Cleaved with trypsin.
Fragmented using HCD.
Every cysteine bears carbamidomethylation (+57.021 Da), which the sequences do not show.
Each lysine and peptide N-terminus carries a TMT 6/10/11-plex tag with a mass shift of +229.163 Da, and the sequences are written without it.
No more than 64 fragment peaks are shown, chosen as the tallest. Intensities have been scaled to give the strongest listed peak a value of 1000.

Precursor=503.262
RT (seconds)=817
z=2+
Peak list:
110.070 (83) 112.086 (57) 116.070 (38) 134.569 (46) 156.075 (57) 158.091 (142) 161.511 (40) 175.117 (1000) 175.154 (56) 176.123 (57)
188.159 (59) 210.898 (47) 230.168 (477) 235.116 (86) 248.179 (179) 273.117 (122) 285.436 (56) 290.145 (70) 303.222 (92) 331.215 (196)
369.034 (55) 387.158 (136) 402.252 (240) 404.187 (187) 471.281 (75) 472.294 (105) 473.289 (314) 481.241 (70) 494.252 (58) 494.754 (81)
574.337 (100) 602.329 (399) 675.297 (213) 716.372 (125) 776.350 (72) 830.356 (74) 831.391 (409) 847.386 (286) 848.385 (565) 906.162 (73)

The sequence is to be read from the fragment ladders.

The 2+ precursor at m/z 503.262 corresponds to a neutral mass of 1004.509 Da.

We read the y series from the C-terminus, starting from water plus a proton (19.018):
y1 175.117: +156.099 = R
y2 290.145: +115.028 = D
y3 404.187: +114.042 = N
y? 675.297: +271.110 = a gap (could be D + R, in either order)
MH+ minus the last y ion: 330.22 = T with the terminal +229.16

b ions in order from the N-terminus, measured from a proton (1.007):
b1 331.215: +330.208 = T with the terminal +229.16
b2 402.252: +71.037 = A
b3 473.289: +71.037 = A
b4 602.329: +129.040 = E
b5 716.372: +114.043 = N
b6 831.391: +115.019 = D
Last b -> MH+ - H2O (whole peptide): 156.12 = R

The match is the peptide TAAENDR. Its calculated mass is 1004.509 Da.

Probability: 0.99
Fragment ions: 175.12 [y1+] | 290.15 [y2+] | 404.19 [y3+] | 675.30 [y6+] | 331.22 [b1+] | 402.25 [b2+] | 473.29 [b3+] | 602.33 [b4+] | 716.37 [b5+] | 831.39 [b6+] | 158.09 [y1-NH3+] | 273.12 [y2-NH3+] | 387.16 [y3-NH3+] | 303.22 [a1+] | 574.34 [a4+] | 494.25 [prec-H2O++] | 112.09 [imm. R-NH3] | 230.17 [whole tag] | 176.12 [y1+ M+1]